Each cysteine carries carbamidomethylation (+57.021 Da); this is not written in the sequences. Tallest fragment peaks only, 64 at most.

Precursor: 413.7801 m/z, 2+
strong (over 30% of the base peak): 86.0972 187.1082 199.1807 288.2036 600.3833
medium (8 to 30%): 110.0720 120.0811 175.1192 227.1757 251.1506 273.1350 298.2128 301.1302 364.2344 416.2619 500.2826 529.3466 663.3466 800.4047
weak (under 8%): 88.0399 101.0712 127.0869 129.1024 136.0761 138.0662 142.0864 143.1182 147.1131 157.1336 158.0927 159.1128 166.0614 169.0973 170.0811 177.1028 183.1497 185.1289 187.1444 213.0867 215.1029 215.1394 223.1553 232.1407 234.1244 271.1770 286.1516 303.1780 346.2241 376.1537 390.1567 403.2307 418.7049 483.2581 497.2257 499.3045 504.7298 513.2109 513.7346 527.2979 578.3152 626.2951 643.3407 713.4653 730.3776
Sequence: LIALLAGR
P(correct): 99%
PTMs: none; Chemical formula: C38H71N11O9; Calculated monoisotopic mass: 825.5436 Da; Precursor error: +2.4 ppm; Intensity explained: 42%; Bond coverage: 7 of 7; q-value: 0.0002
Fragment matches:
L/I immonium: 86.0972
int. IA-CO: 157.1336
y1-NH3: 158.0927
y1: 175.1192
int. IA: 185.1289
a2: 199.1807
b2: 227.1757
y2: 232.1407
y3-NH3: 286.1516
b3: 298.2128
y3: 303.1780
y4: 416.2619
y5: 529.3466
y6: 600.3833
y7: 713.4653
Another precursor seems to contribute: DVLLHYPDIR, 3+, precursor 414.23. Ions: b2 215.1029, y2 288.2036, y3 403.2307, y4 500.2826, y5 663.3466, y6 800.4047

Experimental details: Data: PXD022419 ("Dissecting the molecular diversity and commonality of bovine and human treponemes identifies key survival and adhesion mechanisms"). Sample details: organism: Treponema phagedenis; material: cell pellet. Cleavage enzyme: trypsin. Mass spectrometer: Q Exactive.